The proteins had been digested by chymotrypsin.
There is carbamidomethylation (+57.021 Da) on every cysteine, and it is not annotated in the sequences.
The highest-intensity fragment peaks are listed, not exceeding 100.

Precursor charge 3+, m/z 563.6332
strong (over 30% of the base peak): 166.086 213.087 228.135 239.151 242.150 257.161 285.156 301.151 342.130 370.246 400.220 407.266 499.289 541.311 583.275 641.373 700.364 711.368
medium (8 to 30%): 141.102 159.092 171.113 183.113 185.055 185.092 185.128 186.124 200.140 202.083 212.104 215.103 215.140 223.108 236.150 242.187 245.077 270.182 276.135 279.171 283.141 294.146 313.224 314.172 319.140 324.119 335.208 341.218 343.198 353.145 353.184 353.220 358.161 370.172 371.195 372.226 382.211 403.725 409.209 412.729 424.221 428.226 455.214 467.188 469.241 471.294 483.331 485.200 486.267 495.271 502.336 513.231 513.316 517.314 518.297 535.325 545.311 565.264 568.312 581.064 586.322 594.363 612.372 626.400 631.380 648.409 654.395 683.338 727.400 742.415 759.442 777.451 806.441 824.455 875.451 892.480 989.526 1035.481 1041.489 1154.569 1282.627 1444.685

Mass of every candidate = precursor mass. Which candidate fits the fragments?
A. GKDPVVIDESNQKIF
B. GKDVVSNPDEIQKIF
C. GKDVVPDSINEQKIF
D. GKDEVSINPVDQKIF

Choice B, GKDVVSNPDEIQKIF. Matched b and y ions per candidate: 10 for A, 18 for B, 11 for C and 8 for D.

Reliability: very high, 99%
Peak assignments: 166.09 [y1], 186.12 [b2], 279.17 [y2], 283.14 [b3-H2O], 301.15 [b3], 314.17 [int DVV], 324.12 [int PDE-H2O], 342.13 [int PDE], 343.20 [int KDV], 353.18 [int EIQ-H2O], 358.16 [int DEI], 370.25 [int IQK], 371.20 [int EIQ], 372.23 [a4], 382.21 [b4-H2O], 400.22 [b4], 407.27 [y3], 455.21 [int PDEI], 471.29 [a5], 483.33 [int IQKI], 486.27 [y8-H2O++], 495.27 [y8++], 499.29 [b5], 517.31 [y4-H2O], 518.30 [y4-NH3], 535.33 [y4], 568.31 [b6-H2O], 583.28 [int PDEIQ], 586.32 [b6], 631.38 [y5-NH3], 648.41 [y5], 683.34 [b7-NH3], 700.36 [b7], 711.37 [int PDEIQK], 759.44 [y6-H2O], 777.45 [y6], 875.45 [y7-NH3], 892.48 [y7], 989.53 [y8], 1041.49 [b10], 1154.57 [b11], 1282.63 [b12]